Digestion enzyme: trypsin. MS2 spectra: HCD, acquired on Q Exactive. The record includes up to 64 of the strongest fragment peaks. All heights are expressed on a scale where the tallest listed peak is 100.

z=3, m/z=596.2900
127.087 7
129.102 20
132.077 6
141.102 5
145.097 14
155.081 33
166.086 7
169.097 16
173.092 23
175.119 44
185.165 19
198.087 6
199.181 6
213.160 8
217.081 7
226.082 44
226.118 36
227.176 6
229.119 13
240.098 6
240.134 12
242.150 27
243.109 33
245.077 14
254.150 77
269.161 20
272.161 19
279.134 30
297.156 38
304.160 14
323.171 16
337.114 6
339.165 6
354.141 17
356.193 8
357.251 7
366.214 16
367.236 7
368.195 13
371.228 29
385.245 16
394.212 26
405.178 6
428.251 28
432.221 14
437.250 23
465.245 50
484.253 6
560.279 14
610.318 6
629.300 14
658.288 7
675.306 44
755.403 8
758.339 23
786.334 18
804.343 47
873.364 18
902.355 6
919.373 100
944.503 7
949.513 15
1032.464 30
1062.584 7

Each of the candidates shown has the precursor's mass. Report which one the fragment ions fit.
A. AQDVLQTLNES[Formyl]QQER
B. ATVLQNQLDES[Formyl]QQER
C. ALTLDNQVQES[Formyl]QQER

B, namely ATVLQNQLDES[Formyl]QQER.

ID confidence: 90%
Assignments: 919.373 = y7+, 254.150 = b3-H2O+, 804.343 = y6+, 175.119 = y1+, 675.306 = y5+, 243.109 = internal-QN, 155.081 = b2-H2O+, 1032.464 = y8+, 242.150 = internal-LQ, 173.092 = b2+, 272.161 = b3+, 185.165 = internal-VL-CO, 786.334 = y6-H2O+, 385.245 = b4+, 432.221 = y3+, 304.160 = y2+, 245.077 = internal-DE, 560.279 = y4+, 145.097 = a2+, 229.119 = internal-LD, 356.193 = internal-LQN, 213.160 = internal-VL, 755.403 = b7+, 357.251 = a4+, 217.081 = internal-DE-CO, 367.236 = b4-H2O+, 484.253 = internal-LQNQ, 902.355 = y7-NH3+, 610.318 = b6-NH3+